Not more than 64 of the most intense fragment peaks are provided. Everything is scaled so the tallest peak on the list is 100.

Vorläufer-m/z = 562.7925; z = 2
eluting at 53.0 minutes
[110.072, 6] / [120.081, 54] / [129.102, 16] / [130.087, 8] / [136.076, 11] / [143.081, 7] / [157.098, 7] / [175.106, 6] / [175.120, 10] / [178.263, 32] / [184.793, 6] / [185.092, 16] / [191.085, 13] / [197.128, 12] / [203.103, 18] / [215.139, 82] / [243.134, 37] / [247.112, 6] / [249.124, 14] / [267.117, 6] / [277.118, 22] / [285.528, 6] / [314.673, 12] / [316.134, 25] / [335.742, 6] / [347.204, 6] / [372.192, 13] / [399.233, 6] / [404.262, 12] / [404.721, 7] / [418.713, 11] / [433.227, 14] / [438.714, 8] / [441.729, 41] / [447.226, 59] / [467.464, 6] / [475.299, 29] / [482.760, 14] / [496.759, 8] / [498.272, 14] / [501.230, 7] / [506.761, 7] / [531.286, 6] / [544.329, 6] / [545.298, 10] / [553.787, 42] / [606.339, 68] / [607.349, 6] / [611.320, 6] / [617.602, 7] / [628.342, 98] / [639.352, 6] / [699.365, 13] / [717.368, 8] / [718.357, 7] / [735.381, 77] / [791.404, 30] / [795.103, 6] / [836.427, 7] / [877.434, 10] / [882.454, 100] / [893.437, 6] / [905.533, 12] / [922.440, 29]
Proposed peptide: ELFEMARTK, 99%
Modifications: none
Molecular formula: C49H81N13O15S
Theoretical neutral mass: 1123.5696 Da
Explained intensity: 52%
Backbone bonds with an ion: 6 of 8
Protein: 26S proteasome regulatory subunit 7 (PSMC2, P35998)
Residues: 259-267
Observed mass: 1123.570 Da
Assignments:
y3: 404.262
y4: 475.299
y5: 606.339
y6: 735.381
y7: 882.454
y7++: 441.729
y8++: 498.272
b2: 243.134
y1-H2O: 129.102
y1-NH3: 130.087
y6-H2O: 717.368
y6-NH3: 718.357
b3-H2O: 372.192
b4-H2O: 501.230
a2: 215.139
p-H2O++: 553.787
int. FE-CO: 249.124
int. FE: 277.118
F immonium: 120.081

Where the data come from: Taxon: Homo sapiens. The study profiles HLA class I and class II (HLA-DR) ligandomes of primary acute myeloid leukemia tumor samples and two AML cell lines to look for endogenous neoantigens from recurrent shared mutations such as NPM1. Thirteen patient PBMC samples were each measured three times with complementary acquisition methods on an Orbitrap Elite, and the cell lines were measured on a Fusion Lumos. Sample conditions: clinical group: acute myeloid leukemia; extract: HLA-bound peptides (immunoprecipitation). Protease treatment was omitted before the peptides were measured. The experiment used HCD for fragmentation.